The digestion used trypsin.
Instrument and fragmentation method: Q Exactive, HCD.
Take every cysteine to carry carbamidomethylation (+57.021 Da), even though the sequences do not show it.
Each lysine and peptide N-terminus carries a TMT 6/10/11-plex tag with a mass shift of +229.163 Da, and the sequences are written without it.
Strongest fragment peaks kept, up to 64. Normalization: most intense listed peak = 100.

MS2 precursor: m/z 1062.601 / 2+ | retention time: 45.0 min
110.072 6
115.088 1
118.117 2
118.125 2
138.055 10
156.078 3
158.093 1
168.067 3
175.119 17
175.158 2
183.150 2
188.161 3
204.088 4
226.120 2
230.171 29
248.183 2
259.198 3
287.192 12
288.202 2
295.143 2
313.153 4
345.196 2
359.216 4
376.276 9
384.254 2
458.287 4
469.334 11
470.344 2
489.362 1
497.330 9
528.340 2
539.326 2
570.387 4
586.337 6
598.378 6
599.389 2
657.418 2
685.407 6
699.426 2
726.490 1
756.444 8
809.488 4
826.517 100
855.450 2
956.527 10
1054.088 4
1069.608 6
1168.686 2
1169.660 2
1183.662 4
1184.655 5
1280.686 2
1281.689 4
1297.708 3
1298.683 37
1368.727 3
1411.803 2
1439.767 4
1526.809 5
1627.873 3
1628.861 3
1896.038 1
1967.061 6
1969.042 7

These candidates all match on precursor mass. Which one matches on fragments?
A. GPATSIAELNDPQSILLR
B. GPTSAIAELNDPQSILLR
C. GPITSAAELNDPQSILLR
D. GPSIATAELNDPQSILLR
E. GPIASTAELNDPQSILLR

Selected: C, GPITSAAELNDPQSILLR. In terms of matched b and y ions, the counts are 12 for A, 12 for B, 18 for C, 12 for D and 14 for E.

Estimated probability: 0.99
Fragment matches:
158.093	y1-NH3
175.119	y1
226.120	internal PQ
230.171	intact tag
259.198	a1
287.192	b1
288.202	y2
295.143	internal PQS-H2O
313.153	internal PQS
384.254	y3-NH3
469.334	a3
497.330	b3
598.378	b4
657.418	a5
685.407	b5
756.444	b6
809.488	b7-H2O
826.517	y7
956.527	b8
1054.088	parent-NH3^2
1069.608	b9
1168.686	y10
1183.662	b10
1280.686	b11-H2O
1297.708	y11
1298.683	b11
1368.727	y12
1439.767	y13
1526.809	y14
1627.873	y15